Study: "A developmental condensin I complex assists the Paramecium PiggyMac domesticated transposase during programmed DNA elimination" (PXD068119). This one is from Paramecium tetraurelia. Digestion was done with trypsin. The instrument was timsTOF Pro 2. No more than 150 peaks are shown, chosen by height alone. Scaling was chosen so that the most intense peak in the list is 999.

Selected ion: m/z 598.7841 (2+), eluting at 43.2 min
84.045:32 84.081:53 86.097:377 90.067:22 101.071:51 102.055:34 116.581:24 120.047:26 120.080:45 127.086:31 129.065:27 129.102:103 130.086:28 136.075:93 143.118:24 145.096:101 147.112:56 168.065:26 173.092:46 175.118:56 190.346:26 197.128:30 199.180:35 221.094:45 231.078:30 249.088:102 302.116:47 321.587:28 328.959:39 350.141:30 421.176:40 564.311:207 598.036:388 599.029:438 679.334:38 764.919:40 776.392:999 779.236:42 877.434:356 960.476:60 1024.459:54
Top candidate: ATM[+15.9949]TPDFLER (confidence 99%)
PTMs: oxidation on M3; Elemental formula: C51H81N13O18S; Calculated mass: 1195.5543 Da; Precursor error: -0.6 ppm; Intensity explained: 62%; Bonds covered: 6 of 9; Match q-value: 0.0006; Neutral mass: 1195.554 Da
Fragment assignments: y1 175.118; y4 564.311; y5 679.334; y6 776.392; y7 877.434; y8 1024.459; b2 173.092; b4 421.176; y8-CH4SO 960.476; b3-H2O 302.116; a2 145.096; int TM[+15.9949]-CO 221.094; int TM[+15.9949]-H2O 231.078; int TM[+15.9949] 249.088; Imm-E-H2O 84.045; Imm-L/I 86.097; Imm-E 102.055; Imm-F 120.080